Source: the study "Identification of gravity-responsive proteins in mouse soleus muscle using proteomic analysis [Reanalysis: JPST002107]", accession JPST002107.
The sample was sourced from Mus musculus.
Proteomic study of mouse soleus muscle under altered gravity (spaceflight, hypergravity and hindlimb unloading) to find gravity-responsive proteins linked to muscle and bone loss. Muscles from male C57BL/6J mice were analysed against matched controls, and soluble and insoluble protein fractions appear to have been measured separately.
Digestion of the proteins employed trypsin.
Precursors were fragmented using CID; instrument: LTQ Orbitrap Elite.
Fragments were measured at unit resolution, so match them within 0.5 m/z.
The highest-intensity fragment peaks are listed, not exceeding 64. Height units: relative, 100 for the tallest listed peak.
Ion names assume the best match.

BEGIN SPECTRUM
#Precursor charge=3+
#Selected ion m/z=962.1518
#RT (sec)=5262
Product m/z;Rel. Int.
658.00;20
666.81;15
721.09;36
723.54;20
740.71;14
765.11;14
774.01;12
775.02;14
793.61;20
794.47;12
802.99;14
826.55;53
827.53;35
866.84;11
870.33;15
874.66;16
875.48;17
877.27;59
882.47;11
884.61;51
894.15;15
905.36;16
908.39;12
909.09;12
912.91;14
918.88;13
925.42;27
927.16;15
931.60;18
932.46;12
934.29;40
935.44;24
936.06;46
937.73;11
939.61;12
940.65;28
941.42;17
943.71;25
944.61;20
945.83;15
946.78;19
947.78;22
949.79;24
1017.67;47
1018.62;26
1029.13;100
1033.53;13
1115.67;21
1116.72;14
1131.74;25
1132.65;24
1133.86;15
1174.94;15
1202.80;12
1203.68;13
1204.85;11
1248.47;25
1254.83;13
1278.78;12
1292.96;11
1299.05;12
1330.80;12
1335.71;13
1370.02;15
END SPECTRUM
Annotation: 1017.67 is y10 | 1131.74 is y11 +N | 1202.80 is y12 +A | 1330.80 is y13 +Q | 721.09 is b13²⁺ | 877.27 is b16²⁺ +IQA | 934.29 is b17²⁺ +N | 1370.02 is b26²⁺
Peptide: DQTPGK(+58.01)GTLEDQIIQANPALEAFGNAK
Est. probability: 0.30